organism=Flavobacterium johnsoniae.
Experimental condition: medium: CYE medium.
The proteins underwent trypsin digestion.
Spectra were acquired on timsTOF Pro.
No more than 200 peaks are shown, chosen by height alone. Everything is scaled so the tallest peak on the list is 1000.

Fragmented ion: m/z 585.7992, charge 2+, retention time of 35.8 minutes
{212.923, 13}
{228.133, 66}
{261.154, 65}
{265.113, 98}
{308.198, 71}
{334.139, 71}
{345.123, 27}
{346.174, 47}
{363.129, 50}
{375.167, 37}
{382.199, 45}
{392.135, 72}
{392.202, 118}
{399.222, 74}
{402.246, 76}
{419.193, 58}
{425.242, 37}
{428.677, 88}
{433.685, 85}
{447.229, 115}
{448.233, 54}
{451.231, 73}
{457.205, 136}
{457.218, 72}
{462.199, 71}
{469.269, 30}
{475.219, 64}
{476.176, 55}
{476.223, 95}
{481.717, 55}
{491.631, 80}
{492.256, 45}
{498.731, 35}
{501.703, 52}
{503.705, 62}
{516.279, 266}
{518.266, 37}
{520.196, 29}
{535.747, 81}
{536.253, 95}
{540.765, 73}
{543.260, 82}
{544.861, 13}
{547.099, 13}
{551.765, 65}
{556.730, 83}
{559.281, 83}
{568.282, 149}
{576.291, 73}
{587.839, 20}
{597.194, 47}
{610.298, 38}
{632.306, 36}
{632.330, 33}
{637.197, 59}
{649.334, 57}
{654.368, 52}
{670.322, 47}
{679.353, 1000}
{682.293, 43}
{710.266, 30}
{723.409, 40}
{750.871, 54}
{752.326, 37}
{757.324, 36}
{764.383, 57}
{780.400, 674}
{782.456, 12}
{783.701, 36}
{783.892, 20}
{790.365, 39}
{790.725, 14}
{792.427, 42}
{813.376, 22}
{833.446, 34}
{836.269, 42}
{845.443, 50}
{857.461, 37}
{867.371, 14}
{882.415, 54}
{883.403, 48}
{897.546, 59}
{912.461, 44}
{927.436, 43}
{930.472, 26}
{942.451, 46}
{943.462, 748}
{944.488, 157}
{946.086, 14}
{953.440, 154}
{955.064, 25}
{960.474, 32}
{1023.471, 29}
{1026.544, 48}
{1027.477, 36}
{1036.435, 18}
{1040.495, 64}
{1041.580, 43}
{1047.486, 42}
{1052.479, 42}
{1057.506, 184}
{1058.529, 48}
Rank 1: LNYTYNNLR
Certainty: 0.99
Calculated mass: 1169.5829 Da
Mass error: +0.8 ppm
Bonds covered: 5 of 8
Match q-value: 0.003
Precursor neutral mass: 1169.584 Da
Cleavage: one end was not made by the enzyme
Labelled peaks:
402.25,y3
679.35,y5
780.40,y6
943.46,y7
1057.51,y8
228.13,b2
475.22,b4-NH3
752.33,b6-NH3